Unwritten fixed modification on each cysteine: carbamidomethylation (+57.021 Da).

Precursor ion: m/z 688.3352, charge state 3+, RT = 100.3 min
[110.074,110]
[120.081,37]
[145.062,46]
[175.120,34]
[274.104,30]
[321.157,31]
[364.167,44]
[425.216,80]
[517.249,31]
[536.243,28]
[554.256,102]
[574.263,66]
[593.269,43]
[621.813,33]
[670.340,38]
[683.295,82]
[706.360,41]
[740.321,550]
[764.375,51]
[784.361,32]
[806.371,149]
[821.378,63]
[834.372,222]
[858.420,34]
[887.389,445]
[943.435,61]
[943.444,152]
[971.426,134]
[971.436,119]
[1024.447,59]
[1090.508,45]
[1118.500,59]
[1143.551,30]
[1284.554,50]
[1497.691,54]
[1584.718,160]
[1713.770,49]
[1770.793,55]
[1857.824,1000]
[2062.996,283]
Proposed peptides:
1. VTVHHFHGNNVDLGTACGK (0.85)
2. none of these (0.15)
Formula: C88H135N29O27S; Precursor error: +1.7 ppm; Intensity explained: 20%; Backbone bonds with an ion: 7 of 18
Peaks accounted for: immonium H (110.074); immonium F (120.081); y3 (364.167); y5 (536.243); y6 (593.269); b11^2 (621.813); y7 (706.360); b14^2 (764.375); b15-NH3^2 (806.371); y8 (821.378); b7 (858.420); b10 (1143.551); parent (2062.996)

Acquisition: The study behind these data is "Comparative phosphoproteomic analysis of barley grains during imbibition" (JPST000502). The sample: organism: Hordeum vulgare; strain: Golden Promise; material: embryo; extract: phosphopeptide enrichment (HAMMOC, titania). The enzyme used for digestion was trypsin. Acquisition was done on TripleTOF 5600.